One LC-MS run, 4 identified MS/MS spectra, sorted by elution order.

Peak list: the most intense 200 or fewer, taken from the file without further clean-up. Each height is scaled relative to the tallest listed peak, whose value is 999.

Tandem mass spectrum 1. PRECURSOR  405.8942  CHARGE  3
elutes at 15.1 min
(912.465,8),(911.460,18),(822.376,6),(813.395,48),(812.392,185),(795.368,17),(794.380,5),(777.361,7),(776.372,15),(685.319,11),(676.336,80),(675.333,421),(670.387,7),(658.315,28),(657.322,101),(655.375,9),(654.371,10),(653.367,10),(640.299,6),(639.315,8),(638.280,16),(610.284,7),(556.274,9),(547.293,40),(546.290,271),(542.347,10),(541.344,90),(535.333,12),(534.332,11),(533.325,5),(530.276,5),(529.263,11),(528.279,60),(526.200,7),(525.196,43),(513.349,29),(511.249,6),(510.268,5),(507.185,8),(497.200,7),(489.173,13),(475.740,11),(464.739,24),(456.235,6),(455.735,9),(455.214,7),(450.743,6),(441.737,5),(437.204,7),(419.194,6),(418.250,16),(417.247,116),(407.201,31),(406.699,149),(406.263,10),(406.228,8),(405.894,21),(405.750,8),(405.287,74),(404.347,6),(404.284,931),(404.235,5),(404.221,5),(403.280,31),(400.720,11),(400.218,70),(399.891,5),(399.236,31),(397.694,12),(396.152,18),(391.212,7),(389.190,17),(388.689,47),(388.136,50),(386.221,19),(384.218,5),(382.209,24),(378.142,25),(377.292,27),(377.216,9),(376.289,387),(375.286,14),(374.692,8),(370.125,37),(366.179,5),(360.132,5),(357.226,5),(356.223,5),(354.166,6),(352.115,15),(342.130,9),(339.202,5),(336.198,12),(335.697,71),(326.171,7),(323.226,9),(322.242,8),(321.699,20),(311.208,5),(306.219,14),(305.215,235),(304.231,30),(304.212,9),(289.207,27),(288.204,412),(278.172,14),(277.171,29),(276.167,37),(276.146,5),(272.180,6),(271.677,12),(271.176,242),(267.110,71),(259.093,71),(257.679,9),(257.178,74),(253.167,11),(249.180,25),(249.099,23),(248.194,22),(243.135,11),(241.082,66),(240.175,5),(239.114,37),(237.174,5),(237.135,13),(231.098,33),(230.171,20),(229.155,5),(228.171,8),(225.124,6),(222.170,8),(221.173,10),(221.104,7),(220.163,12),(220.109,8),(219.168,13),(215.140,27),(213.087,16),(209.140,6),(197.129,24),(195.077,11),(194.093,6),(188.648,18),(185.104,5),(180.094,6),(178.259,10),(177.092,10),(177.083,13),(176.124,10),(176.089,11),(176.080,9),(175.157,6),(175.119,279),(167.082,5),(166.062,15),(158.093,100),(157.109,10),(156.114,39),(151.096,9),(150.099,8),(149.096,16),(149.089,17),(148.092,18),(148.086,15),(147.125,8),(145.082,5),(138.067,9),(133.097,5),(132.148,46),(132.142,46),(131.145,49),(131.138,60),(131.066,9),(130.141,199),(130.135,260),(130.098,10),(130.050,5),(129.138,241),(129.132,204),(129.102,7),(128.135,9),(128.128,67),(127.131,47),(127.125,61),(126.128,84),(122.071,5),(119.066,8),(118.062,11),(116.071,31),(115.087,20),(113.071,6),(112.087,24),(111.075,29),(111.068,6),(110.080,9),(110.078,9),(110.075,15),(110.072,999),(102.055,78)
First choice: (+304.21)-VHEEEIR
Conf.: 0.99
Competing matches: none
Marked peaks:
* 102.055 = imm(E)
* 110.072 = imm(H)
* 112.087 = imm(R-NH3)
* 126.128 = reporter
* 127.125 = reporter
* 127.131 = reporter
* 128.128 = reporter
* 128.135 = reporter
* 129.132 = reporter
* 129.138 = reporter
* 130.135 = reporter
* 130.141 = reporter
* 131.138 = reporter
* 131.145 = reporter
* 132.142 = reporter
* 132.148 = reporter
* 157.109 = y1-H2O
* 158.093 = y1-NH3
* 175.119 = y1
* 215.140 = internal-EI-CO
* 225.124 = internal-EI-H2O
* 231.098 = internal-EE-CO
* 239.114 = internal-HE-CO
* 241.082 = internal-EE-H2O
* 243.135 = internal-EI
* 249.099 = internal-HE-H2O
* 259.093 = internal-EE
* 267.110 = internal-HE
* 271.176 = b2^2+
* 271.677 = b2^2+ iso1
* 272.180 = b2^2+ iso2
* 288.204 = y2
* 289.207 = y2 iso1
* 305.215 = intact tag
* 306.219 = intact tag iso1
* 335.697 = b3^2+
* 336.198 = b3^2+ iso1
* 370.125 = internal-EEE-H2O
* 376.289 = a1
* 377.292 = a1 iso1
* 378.142 = internal-HEE-H2O
* 388.136 = internal-EEE
* 391.212 = b4-H2O^2+
* 396.152 = internal-HEE
* 397.694 = y6-H2O^2+
* 399.236 = y3-H2O
* 399.891 = precursor-H2O^3+
* 400.218 = b4^2+
* 400.720 = b4^2+ iso1
* 404.284 = b1
* 405.287 = b1 iso1
* 405.894 = precursor^3+
* 406.228 = precursor^3+ iso1
* 417.247 = y3
* 418.250 = y3 iso1
* 455.735 = b5-H2O^2+
* 456.235 = b5-H2O^2+ iso1
* 464.739 = b5^2+
* 513.349 = a2
* 525.196 = internal-HEEE
* 526.200 = internal-HEEE iso1
* 528.279 = y4-H2O
* 529.263 = y4-NH3
* 541.344 = b2
* 542.347 = b2 iso1
* 546.290 = y4
* 547.293 = y4 iso1
* 657.322 = y5-H2O
* 670.387 = b3
* 675.333 = y5
* 676.336 = y5 iso1
* 794.380 = y6-H2O
* 795.368 = y6-NH3
* 812.392 = y6
* 813.395 = y6 iso1

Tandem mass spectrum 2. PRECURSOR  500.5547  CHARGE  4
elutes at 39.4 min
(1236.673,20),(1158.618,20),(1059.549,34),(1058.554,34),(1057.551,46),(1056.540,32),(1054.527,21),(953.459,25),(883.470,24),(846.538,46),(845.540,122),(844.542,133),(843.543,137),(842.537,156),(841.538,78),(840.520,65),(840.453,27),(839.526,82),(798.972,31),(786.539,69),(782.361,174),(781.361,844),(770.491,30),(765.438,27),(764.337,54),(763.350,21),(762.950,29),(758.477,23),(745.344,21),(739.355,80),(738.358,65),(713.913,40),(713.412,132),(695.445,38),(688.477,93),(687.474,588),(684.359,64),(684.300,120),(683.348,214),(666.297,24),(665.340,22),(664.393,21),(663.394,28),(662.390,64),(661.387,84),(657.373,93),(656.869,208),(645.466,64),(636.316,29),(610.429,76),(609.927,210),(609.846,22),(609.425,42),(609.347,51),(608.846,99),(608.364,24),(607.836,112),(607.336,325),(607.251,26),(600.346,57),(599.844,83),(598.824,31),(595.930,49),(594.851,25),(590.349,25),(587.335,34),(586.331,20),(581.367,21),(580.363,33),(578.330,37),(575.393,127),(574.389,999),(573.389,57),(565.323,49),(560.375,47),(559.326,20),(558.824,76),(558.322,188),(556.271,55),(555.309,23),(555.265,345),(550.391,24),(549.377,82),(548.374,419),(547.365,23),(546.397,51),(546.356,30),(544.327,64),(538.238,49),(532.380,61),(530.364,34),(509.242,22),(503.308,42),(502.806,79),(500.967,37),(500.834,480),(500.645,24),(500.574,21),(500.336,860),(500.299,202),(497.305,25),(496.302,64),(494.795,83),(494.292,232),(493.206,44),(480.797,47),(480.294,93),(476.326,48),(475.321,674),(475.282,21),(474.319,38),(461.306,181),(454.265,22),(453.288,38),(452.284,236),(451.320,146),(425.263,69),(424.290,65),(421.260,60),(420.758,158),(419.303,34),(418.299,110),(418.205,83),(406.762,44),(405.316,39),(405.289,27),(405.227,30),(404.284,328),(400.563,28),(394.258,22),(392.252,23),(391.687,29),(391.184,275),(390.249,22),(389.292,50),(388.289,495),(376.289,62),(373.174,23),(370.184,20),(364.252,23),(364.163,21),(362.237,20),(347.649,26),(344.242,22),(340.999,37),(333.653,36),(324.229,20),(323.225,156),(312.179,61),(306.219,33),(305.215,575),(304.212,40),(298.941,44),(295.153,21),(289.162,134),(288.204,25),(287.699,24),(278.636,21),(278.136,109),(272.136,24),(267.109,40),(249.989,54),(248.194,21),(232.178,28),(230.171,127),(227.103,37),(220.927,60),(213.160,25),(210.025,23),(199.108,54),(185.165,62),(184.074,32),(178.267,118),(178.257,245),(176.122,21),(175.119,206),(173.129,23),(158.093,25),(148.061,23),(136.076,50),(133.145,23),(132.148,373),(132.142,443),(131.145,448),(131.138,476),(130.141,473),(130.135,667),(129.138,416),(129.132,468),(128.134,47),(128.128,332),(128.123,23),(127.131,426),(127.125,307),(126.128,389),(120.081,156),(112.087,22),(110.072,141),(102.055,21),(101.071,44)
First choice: (+304.21)-VAVLVK(+304.21)PEHENR
Conf.: 0.99
Competing matches: none
Marked peaks:
* 102.055 = imm(E)
* 110.072 = imm(H)
* 112.087 = imm(R-NH3)
* 126.128 = reporter
* 127.125 = reporter
* 127.131 = reporter
* 128.123 = reporter
* 128.128 = reporter
* 128.134 = reporter
* 129.132 = reporter
* 129.138 = reporter
* 130.135 = reporter
* 130.141 = reporter
* 131.138 = reporter
* 131.145 = reporter
* 132.142 = reporter
* 132.148 = reporter
* 133.145 = reporter
* 158.093 = y1-NH3
* 175.119 = y1
* 176.122 = y1 iso1
* 185.165 = internal-VL-CO
* 199.108 = internal-PE-CO
* 213.160 = internal-VL
* 227.103 = internal-PE
* 267.109 = internal-EH
* 272.136 = y2-NH3
* 278.136 = y4^2+
* 278.636 = y4^2+ iso1
* 289.162 = y2
* 305.215 = intact tag
* 306.219 = intact tag iso1
* 333.653 = y5-H2O^2+
* 364.163 = internal-PEH
* 376.289 = a1
* 391.184 = y6^2+
* 391.687 = y6^2+ iso1
* 404.284 = b1
* 405.227 = y7^3+
* 405.289 = b1 iso1
* 418.205 = y3
* 475.321 = b2
* 476.326 = b2 iso1
* 493.206 = internal-PEHE
* 496.302 = precursor-NH3^4+
* 530.364 = internal-K(+304.21)P
* 532.380 = internal-VK(+304.21)
* 538.238 = y4-NH3
* 546.397 = a3
* 555.265 = y4
* 556.271 = y4 iso1
* 574.389 = b3
* 575.393 = b3 iso1
* 598.824 = y7-NH3^2+
* 607.251 = internal-PEHEN
* 607.336 = y7^2+
* 607.836 = y7^2+ iso1
* 609.927 = b6^2+
* 610.429 = b6^2+ iso1
* 645.466 = internal-LVK(+304.21)
* 656.869 = y8^2+
* 657.373 = y8^2+ iso1
* 666.297 = y5-H2O
* 687.474 = b4
* 688.477 = b4 iso1
* 713.412 = y9^2+
* 713.913 = y9^2+ iso1
* 758.477 = internal-VK(+304.21)PE
* 762.950 = y10^2+
* 763.350 = y6-H2O
* 764.337 = y6-NH3
* 781.361 = y6
* 782.361 = y6 iso1
* 786.539 = b5

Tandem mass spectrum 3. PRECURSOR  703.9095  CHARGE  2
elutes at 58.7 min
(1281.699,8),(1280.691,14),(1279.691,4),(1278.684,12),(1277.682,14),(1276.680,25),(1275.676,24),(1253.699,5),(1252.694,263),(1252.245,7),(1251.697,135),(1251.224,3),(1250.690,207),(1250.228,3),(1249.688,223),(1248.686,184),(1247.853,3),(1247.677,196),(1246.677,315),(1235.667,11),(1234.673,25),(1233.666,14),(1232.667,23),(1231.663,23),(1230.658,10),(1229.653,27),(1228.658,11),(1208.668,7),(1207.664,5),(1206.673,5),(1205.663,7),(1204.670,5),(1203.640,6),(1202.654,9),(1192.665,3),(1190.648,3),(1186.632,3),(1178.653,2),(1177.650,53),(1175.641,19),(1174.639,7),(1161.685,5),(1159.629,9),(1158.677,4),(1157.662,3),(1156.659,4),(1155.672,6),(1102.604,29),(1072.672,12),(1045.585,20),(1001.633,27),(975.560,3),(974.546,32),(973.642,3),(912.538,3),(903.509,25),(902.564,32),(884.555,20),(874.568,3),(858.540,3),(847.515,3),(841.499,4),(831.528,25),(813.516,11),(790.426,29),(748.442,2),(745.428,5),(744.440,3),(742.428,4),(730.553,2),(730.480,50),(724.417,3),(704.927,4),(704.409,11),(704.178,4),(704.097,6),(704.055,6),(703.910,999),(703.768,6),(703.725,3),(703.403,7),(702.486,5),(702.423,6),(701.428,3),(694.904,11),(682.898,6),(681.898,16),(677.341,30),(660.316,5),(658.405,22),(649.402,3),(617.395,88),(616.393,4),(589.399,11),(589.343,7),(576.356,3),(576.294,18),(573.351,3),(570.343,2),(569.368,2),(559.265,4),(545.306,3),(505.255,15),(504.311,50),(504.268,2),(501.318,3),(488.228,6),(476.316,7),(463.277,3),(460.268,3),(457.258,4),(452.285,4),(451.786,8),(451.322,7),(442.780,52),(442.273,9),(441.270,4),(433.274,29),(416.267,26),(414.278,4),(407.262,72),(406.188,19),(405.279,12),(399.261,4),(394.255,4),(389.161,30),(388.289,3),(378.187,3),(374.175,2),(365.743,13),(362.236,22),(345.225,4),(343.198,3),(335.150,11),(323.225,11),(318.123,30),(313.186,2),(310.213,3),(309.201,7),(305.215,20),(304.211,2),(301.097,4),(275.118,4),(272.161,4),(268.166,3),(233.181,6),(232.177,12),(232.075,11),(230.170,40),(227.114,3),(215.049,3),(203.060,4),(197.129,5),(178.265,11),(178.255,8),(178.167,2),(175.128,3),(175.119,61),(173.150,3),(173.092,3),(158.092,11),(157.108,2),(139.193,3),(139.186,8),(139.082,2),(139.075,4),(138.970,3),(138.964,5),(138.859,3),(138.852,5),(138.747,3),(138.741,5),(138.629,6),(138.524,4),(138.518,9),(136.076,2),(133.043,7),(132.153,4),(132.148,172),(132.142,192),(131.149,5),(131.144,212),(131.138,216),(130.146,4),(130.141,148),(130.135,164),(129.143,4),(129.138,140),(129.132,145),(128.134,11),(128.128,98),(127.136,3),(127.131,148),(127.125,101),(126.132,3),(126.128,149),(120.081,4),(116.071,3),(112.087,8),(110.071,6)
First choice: (+304.21)-GAALITAVAC(+57.02)R
Conf.: 0.99
Competing matches: none
Marked peaks:
* 112.087 = imm(R-NH3)
* 126.128 = reporter
* 126.132 = reporter
* 127.125 = reporter
* 127.131 = reporter
* 127.136 = reporter
* 128.128 = reporter
* 128.134 = reporter
* 129.132 = reporter
* 129.138 = reporter
* 129.143 = reporter
* 130.135 = reporter
* 130.141 = reporter
* 130.146 = reporter
* 131.138 = reporter
* 131.144 = reporter
* 131.149 = reporter
* 132.142 = reporter
* 132.148 = reporter
* 132.153 = reporter
* 133.043 = imm(C(cam))
* 157.108 = y1-H2O
* 158.092 = y1-NH3
* 175.119 = y1
* 272.161 = internal-TAV
* 305.215 = intact tag
* 318.123 = y2-NH3
* 335.150 = y2
* 343.198 = internal-TAVA
* 362.236 = b1
* 389.161 = y3-NH3
* 399.261 = internal-ALIT
* 405.279 = a2
* 406.188 = y3
* 433.274 = b2
* 476.316 = a3
* 488.228 = y4-NH3
* 504.311 = b3
* 505.255 = y4
* 559.265 = y5-NH3
* 576.294 = y5
* 589.399 = a4
* 617.395 = b4
* 660.316 = y6-NH3
* 677.341 = y6
* 694.904 = precursor-H2O^2+
* 702.486 = a5
* 703.910 = precursor^2+
* 730.480 = b5
* 790.426 = y7
* 813.516 = b6-H2O
* 831.528 = b6
* 874.568 = a7
* 884.555 = b7-H2O
* 902.564 = b7
* 903.509 = y8
* 973.642 = a8
* 974.546 = y9
* 1001.633 = b8
* 1045.585 = y10
* 1072.672 = b9

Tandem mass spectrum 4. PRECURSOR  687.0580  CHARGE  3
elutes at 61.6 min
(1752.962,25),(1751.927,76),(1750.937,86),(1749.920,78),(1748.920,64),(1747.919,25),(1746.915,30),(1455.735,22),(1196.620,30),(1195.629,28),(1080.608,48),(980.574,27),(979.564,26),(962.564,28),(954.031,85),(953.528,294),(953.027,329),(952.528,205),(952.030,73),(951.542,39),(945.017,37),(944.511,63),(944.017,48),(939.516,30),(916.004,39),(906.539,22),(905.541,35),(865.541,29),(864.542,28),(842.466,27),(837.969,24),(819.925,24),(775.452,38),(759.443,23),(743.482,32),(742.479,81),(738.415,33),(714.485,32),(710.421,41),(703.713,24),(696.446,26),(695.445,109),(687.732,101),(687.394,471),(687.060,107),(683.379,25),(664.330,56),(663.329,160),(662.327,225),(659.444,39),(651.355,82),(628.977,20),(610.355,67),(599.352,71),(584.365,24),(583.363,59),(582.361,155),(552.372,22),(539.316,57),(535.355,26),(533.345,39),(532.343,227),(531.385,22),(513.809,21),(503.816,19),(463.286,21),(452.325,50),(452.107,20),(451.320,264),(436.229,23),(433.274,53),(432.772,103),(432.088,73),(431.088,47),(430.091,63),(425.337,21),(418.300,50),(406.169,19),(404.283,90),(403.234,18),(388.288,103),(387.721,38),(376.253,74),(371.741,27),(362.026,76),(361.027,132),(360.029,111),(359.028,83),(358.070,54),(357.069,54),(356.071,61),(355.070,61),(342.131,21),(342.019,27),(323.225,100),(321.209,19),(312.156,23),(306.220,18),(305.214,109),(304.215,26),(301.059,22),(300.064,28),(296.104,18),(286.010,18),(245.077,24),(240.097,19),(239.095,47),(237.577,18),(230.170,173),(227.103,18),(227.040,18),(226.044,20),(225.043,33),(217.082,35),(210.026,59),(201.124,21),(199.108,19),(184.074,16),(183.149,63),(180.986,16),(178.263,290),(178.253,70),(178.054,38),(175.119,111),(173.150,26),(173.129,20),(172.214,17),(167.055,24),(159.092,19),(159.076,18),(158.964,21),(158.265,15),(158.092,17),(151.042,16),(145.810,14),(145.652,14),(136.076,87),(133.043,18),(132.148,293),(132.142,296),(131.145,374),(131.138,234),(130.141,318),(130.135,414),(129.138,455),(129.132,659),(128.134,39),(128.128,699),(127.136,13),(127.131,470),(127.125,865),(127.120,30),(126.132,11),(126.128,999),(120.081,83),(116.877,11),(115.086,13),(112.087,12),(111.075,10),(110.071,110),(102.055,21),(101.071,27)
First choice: (+304.21)-AYAQQLTDWAK(+304.21)R
Conf.: 0.90
Competing matches: none
Marked peaks:
* 101.071 = imm(Q)
* 112.087 = imm(R-NH3)
* 126.128 = reporter
* 126.132 = reporter
* 127.120 = reporter
* 127.125 = reporter
* 127.131 = reporter
* 127.136 = reporter
* 128.128 = reporter
* 128.134 = reporter
* 129.132 = reporter
* 129.138 = reporter
* 130.135 = reporter
* 130.141 = reporter
* 131.138 = reporter
* 131.145 = reporter
* 132.142 = reporter
* 132.148 = reporter
* 136.076 = imm(Y)
* 158.092 = y1-NH3
* 159.092 = imm(W)
* 175.119 = y1
* 304.215 = y2^2+
* 305.214 = intact tag
* 306.220 = intact tag iso1
* 376.253 = b1
* 432.772 = y4^2+
* 433.274 = y4^2+ iso1
* 539.316 = b2
* 582.361 = a3
* 583.363 = a3 iso1
* 584.365 = a3 iso2
* 610.355 = b3
* 687.060 = precursor^3+
* 710.421 = a4
* 738.415 = b4
* 842.466 = y11^2+
* 864.542 = y4
* 865.541 = y4 iso1
* 979.564 = b6
* 980.574 = b6 iso1
* 1080.608 = b7
* 1195.629 = b8

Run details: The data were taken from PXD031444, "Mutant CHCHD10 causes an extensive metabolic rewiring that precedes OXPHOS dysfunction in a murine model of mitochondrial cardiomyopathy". The sample was taken from Mus musculus. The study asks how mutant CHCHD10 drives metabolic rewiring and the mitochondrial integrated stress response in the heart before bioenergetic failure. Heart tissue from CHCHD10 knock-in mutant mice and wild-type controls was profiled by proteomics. Experimental condition: material: heart. For digestion, trypsin was used. The spectra come from Orbitrap Fusion Lumos, and fragmentation was by HCD.